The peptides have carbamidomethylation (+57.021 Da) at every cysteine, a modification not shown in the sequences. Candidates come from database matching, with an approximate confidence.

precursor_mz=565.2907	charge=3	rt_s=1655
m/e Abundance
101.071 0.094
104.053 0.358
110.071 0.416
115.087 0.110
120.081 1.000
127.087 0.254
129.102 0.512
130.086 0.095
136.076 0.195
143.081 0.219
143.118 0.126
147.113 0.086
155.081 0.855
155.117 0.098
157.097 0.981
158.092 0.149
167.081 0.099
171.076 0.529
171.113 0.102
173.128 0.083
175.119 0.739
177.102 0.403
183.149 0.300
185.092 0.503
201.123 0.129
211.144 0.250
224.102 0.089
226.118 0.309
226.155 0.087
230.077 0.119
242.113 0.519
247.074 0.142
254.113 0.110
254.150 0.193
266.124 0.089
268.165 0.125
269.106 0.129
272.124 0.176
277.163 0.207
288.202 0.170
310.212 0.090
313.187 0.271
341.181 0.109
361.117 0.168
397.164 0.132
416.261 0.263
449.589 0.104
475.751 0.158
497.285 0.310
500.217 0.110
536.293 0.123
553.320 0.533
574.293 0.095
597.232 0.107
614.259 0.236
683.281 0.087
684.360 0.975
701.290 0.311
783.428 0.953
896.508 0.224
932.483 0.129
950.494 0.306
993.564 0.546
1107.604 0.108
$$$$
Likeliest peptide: SPGVMDNPLVMHQLR
Match confidence: strong
Modified residues: none
Molecular formula: C72H120N22O21S2
Calculated monoisotopic mass: 1692.8440 Da
Precursor mass error: +3.7 ppm
Cleavages seen: 12 of 14
Observed mass: 1692.850 Da
Fragment assignments: 101.07 (Q immonium), 104.05 (M immonium), 110.07 (H immonium), 127.09 (PG-CO internal), 155.08 (PG internal), 157.10 (a2+), 158.09 (y1-NH3+), 167.08 (b2-H2O+), 175.12 (y1+), 183.15 (PL-CO internal), 185.09 (b2+), 211.14 (PL internal), 224.10 (b3-H2O+), 230.08 (DN internal), 242.11 (b3+), 247.07 (MD internal), 254.15 (PGV internal), 266.12 (HQ internal), 269.11 (MH internal), 277.16 (y4++), 288.20 (y2+), 310.21 (PLV internal), 313.19 (a4+), 341.18 (b4+), 361.12 (MDN internal), 397.16 (MHQ internal), 416.26 (y3+), 497.29 (y8++), 500.22 (PGVMD internal), 536.29 (y4-NH3+), 553.32 (y4+), 614.26 (PGVMDN internal), 683.28 (b7-H2O+), 684.36 (y5+), 701.29 (b7+), 783.43 (y6+), 896.51 (y7+), 993.56 (y8+), 1107.60 (y9+)

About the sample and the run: Species: Homo sapiens. Sample conditions: material: normal palmar fascia explant tissue; clinical group: normal (carpal tunnel surgery control). Proteolysis was carried out with trypsin. The mass spectrometer used for acquisition was Q Exactive.